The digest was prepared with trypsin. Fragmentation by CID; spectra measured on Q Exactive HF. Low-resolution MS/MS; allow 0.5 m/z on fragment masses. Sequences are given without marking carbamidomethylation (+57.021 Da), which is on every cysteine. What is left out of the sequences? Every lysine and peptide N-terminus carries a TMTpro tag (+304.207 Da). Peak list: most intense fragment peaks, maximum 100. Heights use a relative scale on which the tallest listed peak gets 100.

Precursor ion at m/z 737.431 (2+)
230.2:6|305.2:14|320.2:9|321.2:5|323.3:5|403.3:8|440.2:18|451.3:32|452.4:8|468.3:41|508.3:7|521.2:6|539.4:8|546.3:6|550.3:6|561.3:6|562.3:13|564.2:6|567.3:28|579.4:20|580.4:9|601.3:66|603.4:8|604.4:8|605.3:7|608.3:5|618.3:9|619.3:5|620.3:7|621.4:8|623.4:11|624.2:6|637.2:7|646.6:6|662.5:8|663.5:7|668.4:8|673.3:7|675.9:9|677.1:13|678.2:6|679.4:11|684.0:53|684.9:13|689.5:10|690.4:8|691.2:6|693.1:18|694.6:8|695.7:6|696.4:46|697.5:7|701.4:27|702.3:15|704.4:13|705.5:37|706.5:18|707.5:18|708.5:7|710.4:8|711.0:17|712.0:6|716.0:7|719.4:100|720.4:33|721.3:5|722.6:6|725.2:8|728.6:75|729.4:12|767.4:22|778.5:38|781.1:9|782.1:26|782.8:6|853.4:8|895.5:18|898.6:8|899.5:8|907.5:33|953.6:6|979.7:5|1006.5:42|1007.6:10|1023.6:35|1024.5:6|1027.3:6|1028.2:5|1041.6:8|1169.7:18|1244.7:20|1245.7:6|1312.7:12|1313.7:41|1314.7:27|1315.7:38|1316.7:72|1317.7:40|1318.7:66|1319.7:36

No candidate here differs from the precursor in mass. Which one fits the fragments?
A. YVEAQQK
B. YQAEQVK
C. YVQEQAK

A: YVEAQQK. Ion matches (b and y): 12 for A, 7 for B and 7 for C.

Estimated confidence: 99%
Assignments:
a(1)+ 440.2
y(1)+ 451.3
y(1)+ 13C 452.4
b(1)+ 468.3
a(2)+ 539.4
y(2)-H2O+ 561.3
y(2)-NH3+ 562.3
b(2)+ 567.3
y(2)+ 579.4
y(2)+ 13C 580.4
a(3)+ 668.4
b(3)-NH3+ 679.4
y(3)-H2O+ 689.5
b(3)+ 696.4
b(3)+ 13C 697.5
y(3)+ 707.5
y(3)+ 13C 708.5
p-H2O++ 728.6
b(4)+ 767.4
y(4)+ 778.5
b(5)+ 895.5
y(5)+ 907.5
y(6)+ 1006.5
y(6)+ 13C 1007.6
b(6)+ 1023.6
b(6)+ 13C 1024.5